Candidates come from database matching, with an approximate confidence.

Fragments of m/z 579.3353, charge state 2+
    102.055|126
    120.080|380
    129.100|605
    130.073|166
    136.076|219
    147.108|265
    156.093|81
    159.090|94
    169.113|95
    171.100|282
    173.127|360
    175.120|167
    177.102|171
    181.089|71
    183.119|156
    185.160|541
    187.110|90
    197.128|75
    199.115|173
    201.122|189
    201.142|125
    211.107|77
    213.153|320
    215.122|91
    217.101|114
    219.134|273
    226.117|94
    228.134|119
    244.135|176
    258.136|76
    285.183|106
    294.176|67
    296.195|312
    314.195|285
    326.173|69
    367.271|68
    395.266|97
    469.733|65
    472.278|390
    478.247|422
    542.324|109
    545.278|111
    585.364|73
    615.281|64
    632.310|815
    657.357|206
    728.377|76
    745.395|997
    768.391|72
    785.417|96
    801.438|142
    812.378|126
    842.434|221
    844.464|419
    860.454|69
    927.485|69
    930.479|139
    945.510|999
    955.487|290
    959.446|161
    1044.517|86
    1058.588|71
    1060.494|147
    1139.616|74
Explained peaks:
175.120,y(1)
545.278,y(4)
632.310,y(5)
745.395,y(6)
844.464,y(7)
945.510,y(8)
1058.588,y(9)
615.281,y(5)-NH3
296.195,b(3)-H2O
395.266,b(4)-H2O
Peptide call: VLTVISQNQR
Match probability: 0.99
Runners-up: none
Monoisotopic mass: 1156.6564 Da
Cleavages seen: 7 of 9
Neutral mass: 1156.656 Da

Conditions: The digestion used trypsin.